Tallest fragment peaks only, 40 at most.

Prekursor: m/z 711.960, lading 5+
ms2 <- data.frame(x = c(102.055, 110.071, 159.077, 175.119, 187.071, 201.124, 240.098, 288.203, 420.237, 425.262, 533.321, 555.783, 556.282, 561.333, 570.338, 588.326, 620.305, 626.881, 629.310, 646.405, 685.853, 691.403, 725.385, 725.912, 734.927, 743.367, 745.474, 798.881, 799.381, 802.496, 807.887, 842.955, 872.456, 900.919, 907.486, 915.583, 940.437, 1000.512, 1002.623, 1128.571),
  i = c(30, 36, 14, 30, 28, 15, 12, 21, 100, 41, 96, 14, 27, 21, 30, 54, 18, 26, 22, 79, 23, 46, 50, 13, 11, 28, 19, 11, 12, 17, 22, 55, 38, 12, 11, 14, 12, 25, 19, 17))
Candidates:
1. [iTRAQ8plex]-DILVGLSHLESTDAGEEDLEQQFHYHLR	0.99
Chemical formula: C149[13C]7H239N42[15N]O52; Intensity explained: 94%; Measured neutral mass: 3554.764 Da; Residues whose order the peaks leave open: T12-D13, G15-E16
Marked peaks: 102.06 (imm(E)), 110.07 (imm(H)), 159.08 (int. DA-CO), 175.12 (y1), 187.07 (int. DA), 201.12 (int. LS), 288.20 (y2), 420.24 (b1), 425.26 (y3), 533.32 (b2), 561.33 (b8-H2O²⁺), 570.34 (b8²⁺), 588.33 (y4), 620.31 (y9-H2O²⁺), 626.88 (b9²⁺), 629.31 (y9²⁺), 646.41 (b3), 685.85 (y10²⁺), 691.40 (b10²⁺), 725.39 (y5), 725.91 (b11-H2O²⁺), 734.93 (b11²⁺), 743.37 (y11²⁺), 745.47 (b4), 798.88 (y12-H2O²⁺), 799.38 (y12-NH3²⁺), 802.50 (b5), 807.89 (y12²⁺), 842.96 (b13²⁺), 872.46 (y6), 900.92 (y14²⁺), 915.58 (b6), 1000.51 (y7), 1002.62 (b7), 1128.57 (y8)

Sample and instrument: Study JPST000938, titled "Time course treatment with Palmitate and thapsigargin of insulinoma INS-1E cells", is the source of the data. The sample is from Rattus rattus. Experimental condition: material: INS-1E insulinoma cells; strain: INS-1E. Proteolysis was carried out with trypsin. Note that the data were acquired on LTQ Orbitrap Velos with HCD fragmentation.